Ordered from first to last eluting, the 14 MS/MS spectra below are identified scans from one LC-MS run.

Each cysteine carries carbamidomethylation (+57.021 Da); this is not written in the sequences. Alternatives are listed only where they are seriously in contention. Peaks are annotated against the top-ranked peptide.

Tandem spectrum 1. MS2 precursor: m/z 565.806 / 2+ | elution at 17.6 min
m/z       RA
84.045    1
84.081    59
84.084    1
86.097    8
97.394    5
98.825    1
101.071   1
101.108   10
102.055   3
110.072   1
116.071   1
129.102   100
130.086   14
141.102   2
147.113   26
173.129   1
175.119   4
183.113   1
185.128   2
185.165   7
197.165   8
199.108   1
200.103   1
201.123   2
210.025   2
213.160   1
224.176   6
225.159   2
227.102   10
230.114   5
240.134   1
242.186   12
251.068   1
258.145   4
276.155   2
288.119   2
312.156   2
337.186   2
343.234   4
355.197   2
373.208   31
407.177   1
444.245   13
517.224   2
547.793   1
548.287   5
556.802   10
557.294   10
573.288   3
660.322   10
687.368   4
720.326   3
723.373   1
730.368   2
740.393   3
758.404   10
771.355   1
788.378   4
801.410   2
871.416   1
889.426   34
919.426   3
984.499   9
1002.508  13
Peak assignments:
imm. E-H2O	84.045
imm. K-NH3	84.081
imm. L/I	86.097
imm. Q	101.071
a1	101.108
imm. E	102.055
y1-H2O	129.102
y1-NH3	130.086
y1	147.113
int(PE-CO)	199.108
b2-H2O	224.176
b2-NH3	225.159
int(PE)	227.102
int(TQ)	230.114
b2	242.186
y2-H2O	258.145
y2	276.155
int(SEA)	288.119
b3	343.234
y3-H2O	355.197
y3	373.208
y4	444.245
p-H2O^2+	556.802
p-NH3^2+	557.294
y5	573.288
y6	660.322
b6	687.368
b7-H2O	740.393
b7	758.404
y7-NH3	771.355
y7	788.378
y8-H2O	871.416
y8	889.426
b9	984.499
y9	1002.508
Peptide: KLTQSEAPEK, 99%
Explained intensity: 86%; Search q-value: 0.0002; Measured neutral mass: 1129.597 Da

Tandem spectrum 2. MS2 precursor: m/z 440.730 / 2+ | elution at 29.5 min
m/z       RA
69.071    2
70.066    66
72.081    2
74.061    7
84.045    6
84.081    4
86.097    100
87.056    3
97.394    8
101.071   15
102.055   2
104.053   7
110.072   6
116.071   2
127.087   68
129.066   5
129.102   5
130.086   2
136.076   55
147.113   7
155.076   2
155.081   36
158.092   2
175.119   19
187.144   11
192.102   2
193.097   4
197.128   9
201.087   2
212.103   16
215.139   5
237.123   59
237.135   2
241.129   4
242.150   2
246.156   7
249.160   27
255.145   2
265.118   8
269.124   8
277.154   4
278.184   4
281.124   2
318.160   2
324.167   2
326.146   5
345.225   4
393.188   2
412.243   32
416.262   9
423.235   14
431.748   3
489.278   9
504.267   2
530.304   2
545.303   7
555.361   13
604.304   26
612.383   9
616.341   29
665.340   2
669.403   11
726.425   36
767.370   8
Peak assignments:
a1	74.061
imm. E-H2O	84.045
imm. L/I	86.097
imm. Q	101.071
imm. E	102.055
imm. Y	136.076
y1-NH3	158.092
y1	175.119
a2	237.123
b2	265.118
y3	416.262
y4	545.303
y5	616.341
Peptide: TYAELQR, 90%
Explained intensity: 38%; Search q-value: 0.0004; Measured neutral mass: 879.445 Da
Probable co-eluting peptide: GPGGGPLVAR/2 at m/z 440.75, with b2 155.081, b3 212.103, y2 246.156, b4 269.124, b5 326.146, y3 345.225, y5 555.361, y6 612.383, y7 669.403, y8 726.425

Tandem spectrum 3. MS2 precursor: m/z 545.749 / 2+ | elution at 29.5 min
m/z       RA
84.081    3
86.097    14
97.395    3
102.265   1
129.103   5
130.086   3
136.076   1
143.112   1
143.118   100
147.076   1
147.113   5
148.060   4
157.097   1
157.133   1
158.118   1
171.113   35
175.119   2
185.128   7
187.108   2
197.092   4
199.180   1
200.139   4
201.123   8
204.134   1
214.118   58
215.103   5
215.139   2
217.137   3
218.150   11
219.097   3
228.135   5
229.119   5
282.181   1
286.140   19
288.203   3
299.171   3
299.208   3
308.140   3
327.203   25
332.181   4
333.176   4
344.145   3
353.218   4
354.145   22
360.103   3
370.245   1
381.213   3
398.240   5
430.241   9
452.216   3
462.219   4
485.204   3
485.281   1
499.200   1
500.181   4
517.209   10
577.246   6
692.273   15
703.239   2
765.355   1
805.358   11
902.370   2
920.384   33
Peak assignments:
imm. K-NH3	84.081
imm. L/I	86.097
y1-H2O	129.103
y1-NH3	130.086
a2	143.118
y1	147.113
b2	171.113
int(VD-CO)	187.108
y2-H2O	200.139
y2-NH3	201.123
int(VD)	215.103
y2	218.150
int(DL)	229.119
b3	286.140
y3	333.176
int(DLD)	344.145
int(DDE)	360.103
b4-H2O	381.213
y4	462.219
y5	577.246
y6	692.273
y7	805.358
y8-H2O	902.370
y8	920.384
Peptide: AVDLDDEDAK, 99%
Explained intensity: 59%; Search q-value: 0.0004; Measured neutral mass: 1089.483 Da

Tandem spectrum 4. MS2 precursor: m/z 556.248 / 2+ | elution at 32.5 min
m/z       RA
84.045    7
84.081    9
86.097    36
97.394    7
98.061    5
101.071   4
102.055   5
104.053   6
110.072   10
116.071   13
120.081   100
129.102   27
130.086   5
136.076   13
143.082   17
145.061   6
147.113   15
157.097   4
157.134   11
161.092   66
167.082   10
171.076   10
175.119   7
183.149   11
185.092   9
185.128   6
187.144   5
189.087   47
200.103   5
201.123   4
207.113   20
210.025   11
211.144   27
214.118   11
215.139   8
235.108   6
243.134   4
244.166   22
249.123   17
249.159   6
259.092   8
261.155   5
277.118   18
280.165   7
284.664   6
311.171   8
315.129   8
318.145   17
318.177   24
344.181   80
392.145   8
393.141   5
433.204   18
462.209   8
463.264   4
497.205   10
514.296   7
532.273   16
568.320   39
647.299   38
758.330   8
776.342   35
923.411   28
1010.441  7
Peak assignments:
imm. E-H2O	84.045
imm. K-NH3	84.081
imm. E	102.055
imm. F	120.081
y1-H2O	129.102
y1-NH3	130.086
y1	147.113
a2	161.092
b2-H2O	171.076
b2	189.087
int(SF-CO)	207.113
int(SF)	235.108
int(FE-CO)	249.123
y2	261.155
int(FE)	277.118
b3-H2O	318.145
y3	318.177
int(FED)	392.145
y4	433.204
y8^2+	462.209
y5	532.273
y6	647.299
y7-H2O	758.330
y7	776.342
y8	923.411
y9	1010.441
Peptide: TSFEDVDGNK, 99%
Explained intensity: 55%; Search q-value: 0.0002; Measured neutral mass: 1110.481 Da

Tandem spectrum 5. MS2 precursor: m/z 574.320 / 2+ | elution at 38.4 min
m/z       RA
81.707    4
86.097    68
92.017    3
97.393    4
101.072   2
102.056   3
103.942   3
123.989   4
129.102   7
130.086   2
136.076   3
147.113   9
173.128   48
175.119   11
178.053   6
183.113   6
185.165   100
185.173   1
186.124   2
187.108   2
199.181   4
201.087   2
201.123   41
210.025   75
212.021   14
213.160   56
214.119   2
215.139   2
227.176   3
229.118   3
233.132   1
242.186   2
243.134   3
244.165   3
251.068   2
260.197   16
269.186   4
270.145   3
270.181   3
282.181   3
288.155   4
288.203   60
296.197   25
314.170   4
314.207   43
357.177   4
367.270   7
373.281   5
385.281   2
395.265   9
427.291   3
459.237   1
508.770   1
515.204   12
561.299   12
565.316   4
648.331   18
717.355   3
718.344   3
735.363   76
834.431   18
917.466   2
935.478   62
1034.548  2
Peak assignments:
imm. L/I	86.097
int(VT-CO)	173.128
y1	175.119
int(VT-H2O)	183.113
a2	185.165
int(VS)	187.108
int(VT)	201.123
b2	213.160
int(DI)	229.118
int(TVS-H2O)	270.145
int(TVS)	288.155
y2	288.203
b3-H2O	296.197
b3	314.207
b4-H2O	395.265
y9-H2O^2+	459.237
y10-H2O^2+	508.770
y5	561.299
p-H2O^2+	565.316
y6	648.331
y7-H2O	717.355
y7	735.363
y8	834.431
y9-H2O	917.466
y9	935.478
y10	1034.548
Peptide: LVTVSSGTDIR, 99%
Explained intensity: 74%; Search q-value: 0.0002; Measured neutral mass: 1146.625 Da

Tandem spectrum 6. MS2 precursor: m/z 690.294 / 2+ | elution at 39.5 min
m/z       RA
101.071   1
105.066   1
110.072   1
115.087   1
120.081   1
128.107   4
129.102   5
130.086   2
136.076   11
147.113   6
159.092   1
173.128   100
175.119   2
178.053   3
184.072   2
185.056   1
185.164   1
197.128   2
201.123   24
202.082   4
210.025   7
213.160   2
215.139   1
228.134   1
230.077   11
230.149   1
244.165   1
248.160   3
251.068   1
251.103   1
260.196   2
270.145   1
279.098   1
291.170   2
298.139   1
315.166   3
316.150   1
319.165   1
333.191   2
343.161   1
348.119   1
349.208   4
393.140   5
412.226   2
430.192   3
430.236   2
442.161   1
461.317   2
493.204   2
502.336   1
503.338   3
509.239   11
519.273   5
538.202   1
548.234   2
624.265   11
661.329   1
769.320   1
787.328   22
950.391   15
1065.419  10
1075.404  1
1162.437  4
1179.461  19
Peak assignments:
y1-H2O	129.102
y1-NH3	130.086
imm. Y	136.076
y1	147.113
a2	173.128
b2	201.123
int(ND-CO)	202.082
int(IN)	228.134
int(ND)	230.077
y2-H2O	230.149
y2	248.160
int(DY-CO)	251.103
int(DY)	279.098
b3-NH3	298.139
b3	315.166
int(IND)	343.161
y3	349.208
int(NDY)	393.140
b4	430.192
int(DYY)	442.161
y4	509.239
y5	624.265
y6-H2O	769.320
y6	787.328
y7	950.391
y8	1065.419
y9-NH3	1162.437
y9	1179.461
Peptide: SINDYYDCTTK, 99%
Explained intensity: 81%; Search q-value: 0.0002; Measured neutral mass: 1378.573 Da

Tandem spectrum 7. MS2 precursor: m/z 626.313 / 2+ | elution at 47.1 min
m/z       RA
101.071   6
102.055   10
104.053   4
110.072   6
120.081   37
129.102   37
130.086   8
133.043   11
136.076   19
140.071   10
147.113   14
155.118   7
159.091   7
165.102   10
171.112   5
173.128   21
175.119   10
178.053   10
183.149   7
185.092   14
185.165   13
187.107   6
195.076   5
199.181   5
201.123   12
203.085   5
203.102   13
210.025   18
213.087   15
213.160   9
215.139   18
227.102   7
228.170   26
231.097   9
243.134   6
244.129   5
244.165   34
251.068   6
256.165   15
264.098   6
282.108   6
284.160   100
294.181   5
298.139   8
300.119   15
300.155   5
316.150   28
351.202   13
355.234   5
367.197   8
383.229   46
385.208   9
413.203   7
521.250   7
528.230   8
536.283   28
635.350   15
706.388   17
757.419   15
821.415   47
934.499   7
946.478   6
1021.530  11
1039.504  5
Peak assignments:
imm. Q	101.071
a1	102.055
imm. F	120.081
y1-H2O	129.102
y1-NH3	130.086
y1	147.113
a2	203.102
b2-H2O	213.087
b2	231.097
y2	294.181
int(SID-H2O)	298.139
b3-H2O	300.119
int(IDA)	300.155
int(SID)	316.150
y3	351.202
b4-H2O	413.203
b5-H2O	528.230
y5	536.283
y6	635.350
y7	706.388
y8	821.415
y9	934.499
y10	1021.530
Peptide: ETSIDAVGQGFK, 99%
Explained intensity: 40%; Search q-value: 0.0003; Measured neutral mass: 1250.611 Da

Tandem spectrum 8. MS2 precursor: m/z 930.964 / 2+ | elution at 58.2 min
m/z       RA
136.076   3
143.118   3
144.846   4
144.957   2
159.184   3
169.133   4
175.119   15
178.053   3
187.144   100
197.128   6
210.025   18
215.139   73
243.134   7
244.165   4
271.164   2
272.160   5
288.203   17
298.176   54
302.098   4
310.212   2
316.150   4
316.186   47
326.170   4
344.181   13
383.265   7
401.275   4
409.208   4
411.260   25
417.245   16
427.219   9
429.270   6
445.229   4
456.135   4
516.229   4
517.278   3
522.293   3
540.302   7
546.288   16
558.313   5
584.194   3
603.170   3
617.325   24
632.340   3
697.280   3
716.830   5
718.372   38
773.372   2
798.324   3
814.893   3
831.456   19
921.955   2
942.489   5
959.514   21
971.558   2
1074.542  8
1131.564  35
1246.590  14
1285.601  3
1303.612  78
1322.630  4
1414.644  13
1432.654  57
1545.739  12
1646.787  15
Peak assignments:
y1	175.119
a2	187.144
b2-H2O	197.128
b2	215.139
int(IE)	243.134
y2	288.203
b3-H2O	298.176
int(EGD)	302.098
b3	316.186
int(TIE-H2O)	326.170
int(TIE)	344.181
a4	401.275
b4-H2O	411.260
y3	417.245
b4	429.270
b5-H2O	540.302
y4	546.288
b5	558.313
y5	617.325
y13^2+	716.830
y6	718.372
y14^2+	773.372
y15-H2O^2+	814.893
y7	831.456
p-H2O^2+	921.955
y8-NH3	942.489
y8	959.514
y9	1074.542
y10	1131.564
y11	1246.590
y12-H2O	1285.601
y12	1303.612
y13-H2O	1414.644
y13	1432.654
y14	1545.739
y15	1646.787
Peptide: TITIEGDGDQLTAEELR, 99%
Explained intensity: 87%; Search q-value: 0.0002; Measured neutral mass: 1859.913 Da

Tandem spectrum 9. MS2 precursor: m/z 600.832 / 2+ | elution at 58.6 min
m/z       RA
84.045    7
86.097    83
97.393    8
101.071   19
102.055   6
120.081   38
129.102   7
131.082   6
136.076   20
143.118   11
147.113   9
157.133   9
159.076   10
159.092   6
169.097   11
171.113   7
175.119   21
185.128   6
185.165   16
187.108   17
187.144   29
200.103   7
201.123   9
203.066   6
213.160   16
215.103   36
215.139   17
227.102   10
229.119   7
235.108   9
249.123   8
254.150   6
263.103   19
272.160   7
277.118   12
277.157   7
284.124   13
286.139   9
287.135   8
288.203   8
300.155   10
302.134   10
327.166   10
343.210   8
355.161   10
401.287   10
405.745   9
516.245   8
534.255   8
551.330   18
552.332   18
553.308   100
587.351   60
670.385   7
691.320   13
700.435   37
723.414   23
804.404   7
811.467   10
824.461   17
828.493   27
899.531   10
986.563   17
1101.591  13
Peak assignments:
imm. E-H2O	84.045
imm. L/I	86.097
imm. Q	101.071
imm. E	102.055
y1	175.119
a2	187.108
b2	215.103
b3-H2O	284.124
int(SAQ)	287.135
y2	288.203
int(LGE)	300.155
b3	302.134
b4-H2O	355.161
y3	401.287
y7-H2O^2+	405.745
y5	587.351
y6	700.435
y7-NH3	811.467
y7	828.493
y8	899.531
y9	986.563
y10	1101.591
Peptide: VDSAQLGEILR, 99%
Explained intensity: 43%; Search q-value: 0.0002; Measured neutral mass: 1199.649 Da

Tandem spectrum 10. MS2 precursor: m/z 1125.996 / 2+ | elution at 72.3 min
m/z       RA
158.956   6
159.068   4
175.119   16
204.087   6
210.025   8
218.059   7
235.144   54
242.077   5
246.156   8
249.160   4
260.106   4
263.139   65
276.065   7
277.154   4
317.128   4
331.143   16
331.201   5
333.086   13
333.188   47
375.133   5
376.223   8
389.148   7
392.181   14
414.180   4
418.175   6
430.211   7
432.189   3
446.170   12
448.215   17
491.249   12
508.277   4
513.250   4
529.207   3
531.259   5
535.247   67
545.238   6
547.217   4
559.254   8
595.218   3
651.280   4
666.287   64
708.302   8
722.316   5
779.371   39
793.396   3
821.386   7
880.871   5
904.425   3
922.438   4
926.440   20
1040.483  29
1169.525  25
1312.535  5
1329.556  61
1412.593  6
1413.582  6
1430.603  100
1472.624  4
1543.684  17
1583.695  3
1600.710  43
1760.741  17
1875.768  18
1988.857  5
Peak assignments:
y1	175.119
int(CG)	218.059
a2	235.144
y2	246.156
int(YL-CO)	249.160
b2	263.139
int(DC)	276.065
int(YL)	277.154
int(CGL)	331.143
int(DCG)	333.086
y3	333.188
b3	376.223
int(LDC)	389.148
int(YLD)	392.181
int(CGLT)	432.189
int(LDCG)	446.170
y4	448.215
b4	491.249
y5	535.247
b5	651.280
y6	666.287
b6	708.302
y7	779.371
a7	793.396
b7	821.386
y15^2+	880.871
b8-H2O	904.425
b8	922.438
y8	926.440
y9	1040.483
y10	1169.525
y11-NH3	1312.535
y11	1329.556
y12-H2O	1412.593
y12-NH3	1413.582
y12	1430.603
b12	1472.624
y13	1543.684
y14-NH3	1583.695
y14	1600.710
y15	1760.741
y16	1875.768
y17	1988.857
Peptide: VYLDCGLTCENFLMSDSAR, 99%
Explained intensity: 89%; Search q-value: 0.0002; Measured neutral mass: 2249.977 Da

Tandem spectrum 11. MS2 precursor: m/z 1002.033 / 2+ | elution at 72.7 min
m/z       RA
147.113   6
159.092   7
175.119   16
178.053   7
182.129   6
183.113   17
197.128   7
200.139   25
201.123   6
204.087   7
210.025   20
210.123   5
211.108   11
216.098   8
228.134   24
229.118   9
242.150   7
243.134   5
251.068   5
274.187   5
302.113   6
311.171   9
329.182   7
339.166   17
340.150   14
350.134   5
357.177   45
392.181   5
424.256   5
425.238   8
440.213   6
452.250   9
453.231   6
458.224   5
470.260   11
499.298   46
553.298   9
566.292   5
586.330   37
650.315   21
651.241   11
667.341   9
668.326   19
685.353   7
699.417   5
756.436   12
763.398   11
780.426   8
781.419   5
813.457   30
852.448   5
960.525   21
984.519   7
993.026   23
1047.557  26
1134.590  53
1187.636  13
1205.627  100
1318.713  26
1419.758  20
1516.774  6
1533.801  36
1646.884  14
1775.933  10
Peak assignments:
y1	175.119
int(LS-H2O)	183.113
a2	200.139
int(LS)	201.123
b2-H2O	210.123
b2-NH3	211.108
int(NT)	216.098
b2	228.134
int(VE)	229.118
int(EI)	243.134
y2	274.187
a3	329.182
b3-H2O	339.166
b3-NH3	340.150
b3	357.177
b4-H2O	452.250
b4-NH3	453.231
int(EINT)	458.224
b4	470.260
y4	499.298
b5-H2O	566.292
y5	586.330
b6-H2O	667.341
b6-NH3	668.326
b6	685.353
y6	699.417
y7	756.436
b7-H2O	780.426
y8	813.457
b8-NH3	852.448
y9	960.525
p-H2O^2+	993.026
y10	1047.557
y11	1134.590
y12	1205.627
y13	1318.713
y14	1419.758
y15-NH3	1516.774
y15	1533.801
y16	1646.884
y17	1775.933
Peptide: QVEINTIASSFGGLSPQVR, 99%
Explained intensity: 80%; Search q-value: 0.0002; Measured neutral mass: 2002.051 Da

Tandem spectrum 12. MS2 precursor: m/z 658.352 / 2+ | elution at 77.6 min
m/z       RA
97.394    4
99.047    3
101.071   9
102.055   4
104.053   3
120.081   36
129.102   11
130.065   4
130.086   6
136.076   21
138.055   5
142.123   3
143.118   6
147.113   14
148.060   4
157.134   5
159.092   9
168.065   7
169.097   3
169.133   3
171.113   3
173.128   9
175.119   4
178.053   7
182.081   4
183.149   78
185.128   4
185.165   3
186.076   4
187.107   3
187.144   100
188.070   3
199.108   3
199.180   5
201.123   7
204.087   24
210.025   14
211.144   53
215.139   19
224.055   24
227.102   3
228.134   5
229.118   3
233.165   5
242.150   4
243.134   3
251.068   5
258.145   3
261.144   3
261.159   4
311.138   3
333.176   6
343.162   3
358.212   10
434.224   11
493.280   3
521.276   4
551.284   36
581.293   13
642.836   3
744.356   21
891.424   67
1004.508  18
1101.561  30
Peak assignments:
imm. E	102.055
imm. F	120.081
y1-H2O	129.102
y1-NH3	130.086
imm. Y	136.076
y1	147.113
int(IP-CO)	183.149
a2	187.144
int(IP)	211.144
b2	215.139
int(LF-CO)	233.165
y2-H2O	258.145
int(LF)	261.159
int(FY)	311.138
y3	333.176
int(PLF)	358.212
y4	434.224
int(PLFY)	521.276
y9^2+	551.284
y5	581.293
y6	744.356
y7	891.424
y8	1004.508
y9	1101.561
Peptide: TIPLFYFTGEK, 99%
Explained intensity: 72%; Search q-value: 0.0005; Measured neutral mass: 1314.689 Da

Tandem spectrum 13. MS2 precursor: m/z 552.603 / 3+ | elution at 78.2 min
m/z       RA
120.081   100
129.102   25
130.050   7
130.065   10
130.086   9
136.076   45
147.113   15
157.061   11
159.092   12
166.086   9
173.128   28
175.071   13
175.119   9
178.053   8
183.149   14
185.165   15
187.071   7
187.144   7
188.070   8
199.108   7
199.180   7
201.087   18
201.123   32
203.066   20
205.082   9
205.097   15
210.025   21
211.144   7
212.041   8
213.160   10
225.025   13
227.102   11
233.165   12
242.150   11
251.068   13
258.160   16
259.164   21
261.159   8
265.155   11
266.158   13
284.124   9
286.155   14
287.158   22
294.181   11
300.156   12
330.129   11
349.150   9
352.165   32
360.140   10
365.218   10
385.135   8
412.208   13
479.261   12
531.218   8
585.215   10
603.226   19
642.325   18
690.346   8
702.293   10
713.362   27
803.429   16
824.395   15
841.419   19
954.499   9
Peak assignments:
imm. F	120.081
y1-H2O	129.102
y1-NH3	130.086
imm. Y	136.076
y1	147.113
a2	175.071
b2	203.066
y2	294.181
int(EAV)	300.156
int(AEE)	330.129
int(AYN)	349.150
y3	365.218
b4-H2O	385.135
y4	479.261
b6-H2O	585.215
b6	603.226
y5	642.325
b7	702.293
y6	713.362
y7-NH3	824.395
y7	841.419
y8	954.499
Peptide: SDAEEAVIQAYNAFK, 99%
Explained intensity: 44%; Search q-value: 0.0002; Measured neutral mass: 1654.787 Da

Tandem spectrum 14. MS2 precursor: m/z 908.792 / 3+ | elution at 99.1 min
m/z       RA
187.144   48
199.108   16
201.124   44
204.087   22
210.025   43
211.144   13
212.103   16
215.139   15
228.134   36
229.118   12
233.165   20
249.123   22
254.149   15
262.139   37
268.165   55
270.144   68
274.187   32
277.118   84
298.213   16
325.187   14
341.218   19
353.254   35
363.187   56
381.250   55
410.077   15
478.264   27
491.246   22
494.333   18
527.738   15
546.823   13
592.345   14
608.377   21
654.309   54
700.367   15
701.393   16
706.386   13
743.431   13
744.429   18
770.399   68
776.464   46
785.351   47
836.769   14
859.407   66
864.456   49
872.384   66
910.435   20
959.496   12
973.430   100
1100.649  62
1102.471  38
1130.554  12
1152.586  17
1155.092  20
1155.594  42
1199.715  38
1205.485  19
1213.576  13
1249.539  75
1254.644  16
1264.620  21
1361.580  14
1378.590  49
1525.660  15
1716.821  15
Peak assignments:
int(PI)	211.144
int(NP)	212.103
int(IN)	228.134
int(FE-CO)	249.123
y2	262.139
b3	268.165
int(FE)	277.118
int(INP)	325.187
int(IIN)	341.218
a4	353.254
y3	363.187
b4	381.250
y4	491.246
b5	494.333
b6	608.377
y5	654.309
b8	776.464
y6	785.351
y7	872.384
y8	973.430
b12	1100.649
y9	1102.471
b13	1199.715
y10	1249.539
y11	1378.590
y12	1525.660
Peptide: GPIIINPAPGIGVFEFETSMYQTDK, 99%
Explained intensity: 54%; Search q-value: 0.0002; Measured neutral mass: 2723.354 Da

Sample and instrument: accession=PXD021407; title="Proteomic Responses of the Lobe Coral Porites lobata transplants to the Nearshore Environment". Organism of origin: Porites lobata. The sample: material: coral fragment; extract: host S9 post-mitochondrial protein fraction, tryptic digest. Proteolysis was carried out with trypsin. Spectra were recorded on Q Exactive using HCD fragmentation.